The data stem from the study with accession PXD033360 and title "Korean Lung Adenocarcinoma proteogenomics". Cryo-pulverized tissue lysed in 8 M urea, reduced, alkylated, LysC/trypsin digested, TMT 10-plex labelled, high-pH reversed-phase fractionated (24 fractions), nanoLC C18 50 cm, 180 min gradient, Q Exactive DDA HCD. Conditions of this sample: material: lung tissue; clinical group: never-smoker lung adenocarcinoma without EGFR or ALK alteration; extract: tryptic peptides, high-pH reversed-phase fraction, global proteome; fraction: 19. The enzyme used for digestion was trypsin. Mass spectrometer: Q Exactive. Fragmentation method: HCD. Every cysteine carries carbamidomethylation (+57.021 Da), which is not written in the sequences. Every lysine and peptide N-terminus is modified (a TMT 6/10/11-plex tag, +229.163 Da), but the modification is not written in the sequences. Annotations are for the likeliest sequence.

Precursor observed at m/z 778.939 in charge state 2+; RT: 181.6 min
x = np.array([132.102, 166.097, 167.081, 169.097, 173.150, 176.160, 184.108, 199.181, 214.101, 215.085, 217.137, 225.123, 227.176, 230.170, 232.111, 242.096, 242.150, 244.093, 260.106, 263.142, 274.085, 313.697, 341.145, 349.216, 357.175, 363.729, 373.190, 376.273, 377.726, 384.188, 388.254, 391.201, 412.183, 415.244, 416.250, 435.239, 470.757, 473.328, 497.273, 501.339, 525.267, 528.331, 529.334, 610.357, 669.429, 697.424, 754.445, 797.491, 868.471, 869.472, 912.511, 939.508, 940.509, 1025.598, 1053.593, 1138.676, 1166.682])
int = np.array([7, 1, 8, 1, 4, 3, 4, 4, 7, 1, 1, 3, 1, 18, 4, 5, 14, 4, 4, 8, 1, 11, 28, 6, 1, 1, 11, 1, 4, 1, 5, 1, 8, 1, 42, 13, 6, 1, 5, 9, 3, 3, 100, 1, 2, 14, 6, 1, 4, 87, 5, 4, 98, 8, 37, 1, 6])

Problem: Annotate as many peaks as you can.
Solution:
* 132.102 = y1 +I
* 263.142 = y2 +M
* 391.201 = y3 +Q
* 416.250 = b1 +W
* 529.334 = b2 +L
* 697.424 = b4 +PA
* 754.445 = b5 +G
* 869.472 = b6 +D
* 940.509 = b7 +A
* 1053.593 = b8 +L
* 1166.682 = b9 +L
* 373.190 = y3-H2O
* 388.254 = a1
* 501.339 = a2
* 669.429 = a4
* 912.511 = a7
* 1025.598 = a8
* 1138.676 = a9
* 169.097 = int(PA)
* 199.181 = int(LL-CO)
* 227.176 = int(LL)
* 232.111 = int(QM-CO)
* 242.150 = int(LQ)
* 244.093 = int(AGD)
* 260.106 = int(QM)
* 341.145 = int(PAGD)
* 357.175 = int(GDAL)
* 412.183 = int(PAGDA)
* 525.267 = int(PAGDAL)
* 230.170 = whole tag

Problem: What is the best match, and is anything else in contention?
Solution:
  WLPAGDALLQMI, probability 0.99

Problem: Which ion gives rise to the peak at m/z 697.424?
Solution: Assignment for m/z 697.424: b4, i.e. the first 4 residues (WLPA), charge 1+.

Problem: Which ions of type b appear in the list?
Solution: b1, b2, b4, b5, b6, b7, b8 and b9.